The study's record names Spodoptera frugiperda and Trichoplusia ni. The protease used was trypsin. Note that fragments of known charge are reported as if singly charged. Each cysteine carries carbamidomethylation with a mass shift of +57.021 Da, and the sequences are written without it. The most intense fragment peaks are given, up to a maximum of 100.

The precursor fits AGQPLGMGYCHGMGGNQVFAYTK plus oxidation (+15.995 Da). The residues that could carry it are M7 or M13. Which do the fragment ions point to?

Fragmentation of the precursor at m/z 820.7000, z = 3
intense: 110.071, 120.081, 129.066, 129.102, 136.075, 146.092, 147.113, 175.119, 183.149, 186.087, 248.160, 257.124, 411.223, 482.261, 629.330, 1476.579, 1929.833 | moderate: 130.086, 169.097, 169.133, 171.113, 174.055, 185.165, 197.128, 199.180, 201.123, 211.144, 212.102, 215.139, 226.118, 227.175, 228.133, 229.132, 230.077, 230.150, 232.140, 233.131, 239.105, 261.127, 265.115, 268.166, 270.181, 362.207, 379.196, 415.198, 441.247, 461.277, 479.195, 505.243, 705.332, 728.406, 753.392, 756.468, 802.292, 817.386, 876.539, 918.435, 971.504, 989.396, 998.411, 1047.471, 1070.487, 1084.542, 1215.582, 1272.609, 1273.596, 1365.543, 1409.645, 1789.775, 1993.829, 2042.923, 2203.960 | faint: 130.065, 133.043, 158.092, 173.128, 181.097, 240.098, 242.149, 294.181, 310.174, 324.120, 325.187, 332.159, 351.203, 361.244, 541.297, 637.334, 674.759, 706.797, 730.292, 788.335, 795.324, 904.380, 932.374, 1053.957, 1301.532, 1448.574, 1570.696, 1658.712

The modification is placed on M7, which gives AGQPLGM(+15.99)GYCHGMGGNQVFAYTK. Ion(s) y13++ at 705.332, y12 at 1272.609 and y16 at 1789.775: match for M7, no match for M13.

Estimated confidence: 0.99
Annotation:
y1 +K: 147.113
y2 +T: 248.160
y3 +Y: 411.223
y4 +A: 482.261
y5 +F: 629.330
y10: 1084.542
y11 +M: 1215.582
y12 +G: 1272.609
y13++ +H: 705.332
y16 +GYC: 1789.775
y18 +GM(+15.99): 1993.829
y19++ +L: 1053.957
y20 +P: 2203.960
b2 +AG: 129.066
b3 +Q: 257.124
y1-H2O: 129.102
y1-NH3: 130.086
y2-H2O: 230.150
y18-CH4SO: 1929.833
y19-CH4SO: 2042.923
b3-NH3: 240.098
a3: 229.132
int GQ-CO: 158.092
int LG: 171.113
int PL-CO: 183.149
int GQ: 186.087
int PL: 211.144
int QP: 226.118
int QV: 228.133
int PLG: 268.166
int PLGM(+15.99): 415.198
imm H: 110.071
imm F: 120.081
imm C(cam): 133.043
imm Y: 136.075